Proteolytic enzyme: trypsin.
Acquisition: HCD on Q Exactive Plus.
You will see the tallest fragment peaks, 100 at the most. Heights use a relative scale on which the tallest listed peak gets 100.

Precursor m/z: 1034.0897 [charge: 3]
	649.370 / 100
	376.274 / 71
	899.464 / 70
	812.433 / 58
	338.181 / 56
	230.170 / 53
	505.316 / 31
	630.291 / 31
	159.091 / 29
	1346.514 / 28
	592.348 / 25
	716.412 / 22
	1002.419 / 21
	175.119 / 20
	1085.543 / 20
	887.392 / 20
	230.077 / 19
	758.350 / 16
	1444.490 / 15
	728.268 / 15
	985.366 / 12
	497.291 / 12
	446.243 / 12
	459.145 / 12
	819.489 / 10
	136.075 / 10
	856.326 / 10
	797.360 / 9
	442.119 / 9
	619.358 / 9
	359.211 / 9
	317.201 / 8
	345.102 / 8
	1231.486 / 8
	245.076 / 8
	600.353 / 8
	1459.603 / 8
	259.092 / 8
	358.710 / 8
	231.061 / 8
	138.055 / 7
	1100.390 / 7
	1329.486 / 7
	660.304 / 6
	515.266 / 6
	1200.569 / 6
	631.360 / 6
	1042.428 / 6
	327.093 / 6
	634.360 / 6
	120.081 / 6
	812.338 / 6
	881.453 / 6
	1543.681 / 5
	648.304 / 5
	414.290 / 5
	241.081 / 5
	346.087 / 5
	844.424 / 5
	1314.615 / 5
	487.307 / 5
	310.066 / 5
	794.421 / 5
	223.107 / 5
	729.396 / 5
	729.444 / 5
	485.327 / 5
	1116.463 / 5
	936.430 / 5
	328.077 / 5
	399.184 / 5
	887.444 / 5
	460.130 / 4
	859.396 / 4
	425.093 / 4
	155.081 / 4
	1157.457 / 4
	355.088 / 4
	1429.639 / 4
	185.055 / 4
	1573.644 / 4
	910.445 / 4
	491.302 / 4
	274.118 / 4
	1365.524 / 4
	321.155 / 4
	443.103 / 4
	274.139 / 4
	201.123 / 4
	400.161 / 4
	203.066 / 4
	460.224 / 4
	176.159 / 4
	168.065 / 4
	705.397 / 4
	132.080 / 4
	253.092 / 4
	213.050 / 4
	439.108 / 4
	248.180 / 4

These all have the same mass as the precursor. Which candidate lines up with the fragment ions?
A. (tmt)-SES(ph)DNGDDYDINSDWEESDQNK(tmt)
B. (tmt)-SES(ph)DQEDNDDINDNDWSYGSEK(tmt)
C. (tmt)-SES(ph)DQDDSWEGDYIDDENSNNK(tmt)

(B)

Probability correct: 0.99
Annotation: 376.274 -> y1, 505.316 -> y2, 592.348 -> y3, 649.370 -> y4, 812.433 -> y5, 899.464 -> y6, 1085.543 -> y7, 1200.569 -> y8, 1314.615 -> y9, 1429.639 -> y10, 1543.681 -> y11, 317.201 -> b1, 446.243 -> b2, 728.268 -> b4, 856.326 -> b5, 985.366 -> b6, 1100.390 -> b7, 1444.490 -> b10, 487.307 -> y2-H2O, 631.360 -> y4-H2O, 794.421 -> y5-H2O, 881.453 -> y6-H2O, 515.266 -> b3-H3PO4, 630.291 -> b4-H3PO4, 758.350 -> b5-H3PO4, 887.392 -> b6-H3PO4, 1002.419 -> b7-H3PO4, 1116.463 -> b8-H3PO4, 1231.486 -> b9-H3PO4, 1346.514 -> b10-H3PO4, 1459.603 -> b11-H3PO4, 1573.644 -> b12-H3PO4, 203.066 -> internal-DD-CO, 230.077 -> internal-DN, 231.061 -> internal-DD, 245.076 -> internal-ED, 274.118 -> internal-WS, 345.102 -> internal-DND, 459.145 -> internal-NDND, 460.130 -> internal-DNDD, 136.075 -> imm(Y), 159.091 -> imm(W), 230.170 -> tag ion